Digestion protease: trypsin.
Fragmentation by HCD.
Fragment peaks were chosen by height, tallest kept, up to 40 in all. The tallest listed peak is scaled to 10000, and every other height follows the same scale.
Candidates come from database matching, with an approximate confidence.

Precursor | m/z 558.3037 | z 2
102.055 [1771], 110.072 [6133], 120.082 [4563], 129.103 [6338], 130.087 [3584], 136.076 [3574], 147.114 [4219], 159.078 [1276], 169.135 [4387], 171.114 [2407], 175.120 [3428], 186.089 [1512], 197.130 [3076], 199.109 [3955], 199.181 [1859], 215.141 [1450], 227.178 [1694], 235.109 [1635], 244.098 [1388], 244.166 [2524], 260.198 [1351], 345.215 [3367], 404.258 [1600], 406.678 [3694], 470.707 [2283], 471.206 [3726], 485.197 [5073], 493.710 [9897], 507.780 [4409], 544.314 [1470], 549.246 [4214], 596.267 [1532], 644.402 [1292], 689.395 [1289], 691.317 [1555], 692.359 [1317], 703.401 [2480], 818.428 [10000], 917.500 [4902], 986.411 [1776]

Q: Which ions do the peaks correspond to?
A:
* 818.428 = y8
* 129.103 = y1-H2O
* 917.500 = y9
* 507.780 = y10²⁺
* 147.114 = y1
* 199.109 = b2
* 130.087 = y1-NH3
* 703.401 = y7
* 171.114 = a2
* 102.055 = Imm-E
* 404.258 = y4

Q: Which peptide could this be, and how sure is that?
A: TPVDGLEGTVK
Confidence in the match: almost certain

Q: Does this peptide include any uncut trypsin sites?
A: No.

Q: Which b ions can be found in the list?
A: b2.

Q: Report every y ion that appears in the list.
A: y1, y4, y7, y8, y9 and y10.

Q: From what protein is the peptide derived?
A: Dihydrolipoyl dehydrogenase, mitochondrial (LPD1, P09624), residues 150 to 160.